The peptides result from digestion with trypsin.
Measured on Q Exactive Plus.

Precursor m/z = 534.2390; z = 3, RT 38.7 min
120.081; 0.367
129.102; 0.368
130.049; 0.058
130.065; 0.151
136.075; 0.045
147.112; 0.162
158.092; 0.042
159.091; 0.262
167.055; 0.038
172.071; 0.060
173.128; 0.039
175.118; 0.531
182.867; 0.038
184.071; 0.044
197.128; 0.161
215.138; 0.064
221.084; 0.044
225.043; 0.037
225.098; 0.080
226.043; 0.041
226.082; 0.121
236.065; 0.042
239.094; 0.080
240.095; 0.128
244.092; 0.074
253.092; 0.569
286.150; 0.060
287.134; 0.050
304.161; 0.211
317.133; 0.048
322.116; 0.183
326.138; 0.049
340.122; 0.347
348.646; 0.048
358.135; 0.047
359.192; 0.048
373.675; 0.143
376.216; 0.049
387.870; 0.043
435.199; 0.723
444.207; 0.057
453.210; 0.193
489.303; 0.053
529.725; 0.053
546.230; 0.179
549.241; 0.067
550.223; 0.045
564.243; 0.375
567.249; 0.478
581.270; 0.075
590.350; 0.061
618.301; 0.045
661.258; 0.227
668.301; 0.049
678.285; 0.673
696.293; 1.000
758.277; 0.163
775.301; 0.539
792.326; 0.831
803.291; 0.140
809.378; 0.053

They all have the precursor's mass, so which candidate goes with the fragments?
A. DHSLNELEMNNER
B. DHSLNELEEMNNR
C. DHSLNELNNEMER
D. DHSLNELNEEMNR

Best fit: C
Per candidate, the matched b and y ions number 10 for A, 9 for B, 13 for C and 11 for D.

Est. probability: 99%
Assignments: 175.118: y1, 304.161: y2, 435.199: y3, 564.243: y4, 678.285: y5, 792.326: y6, 253.092: b2, 340.122: b3, 453.210: b4, 567.249: b5, 696.293: b6, 348.646: b6²⁺, 809.378: b7, 158.092: y1-NH3, 286.150: y2-H2O, 287.134: y2-NH3, 546.230: y4-H2O, 661.258: y5-NH3, 775.301: y6-NH3, 444.207: y7-H2O²⁺, 322.116: b3-H2O, 549.241: b5-H2O, 550.223: b5-NH3, 225.098: a2, 668.301: a6, 226.082: int. NE-H2O, 244.092: int. NE, 358.135: int. NNE